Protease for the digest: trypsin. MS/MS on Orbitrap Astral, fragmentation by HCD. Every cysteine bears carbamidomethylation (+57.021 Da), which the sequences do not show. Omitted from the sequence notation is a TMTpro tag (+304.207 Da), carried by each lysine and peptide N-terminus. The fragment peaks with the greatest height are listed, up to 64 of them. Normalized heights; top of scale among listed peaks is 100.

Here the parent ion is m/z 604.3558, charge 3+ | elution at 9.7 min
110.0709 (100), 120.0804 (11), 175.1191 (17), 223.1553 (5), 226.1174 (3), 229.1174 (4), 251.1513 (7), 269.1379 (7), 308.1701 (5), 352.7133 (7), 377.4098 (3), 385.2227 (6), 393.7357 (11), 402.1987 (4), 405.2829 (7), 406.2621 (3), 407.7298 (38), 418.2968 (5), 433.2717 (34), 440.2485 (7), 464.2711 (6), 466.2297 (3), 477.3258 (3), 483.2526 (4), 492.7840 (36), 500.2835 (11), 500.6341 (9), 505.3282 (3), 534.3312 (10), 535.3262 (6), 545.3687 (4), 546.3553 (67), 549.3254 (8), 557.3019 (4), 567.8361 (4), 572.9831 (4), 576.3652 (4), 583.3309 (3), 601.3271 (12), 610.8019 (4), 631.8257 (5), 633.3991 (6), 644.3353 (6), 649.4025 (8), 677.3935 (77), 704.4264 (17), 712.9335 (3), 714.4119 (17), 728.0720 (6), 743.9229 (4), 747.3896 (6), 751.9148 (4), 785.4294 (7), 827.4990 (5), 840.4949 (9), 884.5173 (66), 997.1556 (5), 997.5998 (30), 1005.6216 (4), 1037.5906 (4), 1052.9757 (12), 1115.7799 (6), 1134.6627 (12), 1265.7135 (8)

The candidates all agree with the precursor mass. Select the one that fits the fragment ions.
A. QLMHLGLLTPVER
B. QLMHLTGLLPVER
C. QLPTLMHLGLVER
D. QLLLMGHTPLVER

Choose A, QLMHLGLLTPVER.

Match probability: 0.99
Fragment ions: [(175.1191, "y1"), (500.2835, "y4"), (601.3271, "y5"), (714.4119, "y6"), (827.4990, "y7"), (884.5173, "y8"), (997.5998, "y9"), (1134.6627, "y10"), (567.8361, "y10^2+"), (1265.7135, "y11"), (433.2717, "b1"), (546.3553, "b2"), (677.3935, "b3"), (407.7298, "b4^2+"), (464.2711, "b5^2+"), (492.7840, "b6^2+"), (549.3254, "b7^2+"), (385.2227, "y3-H2O"), (483.2526, "y4-NH3"), (405.2829, "a1"), (649.4025, "a3"), (223.1553, "internal HL-CO"), (229.1174, "internal VE"), (251.1513, "internal HL"), (308.1701, "internal HLG"), (110.0709, "Imm-H")]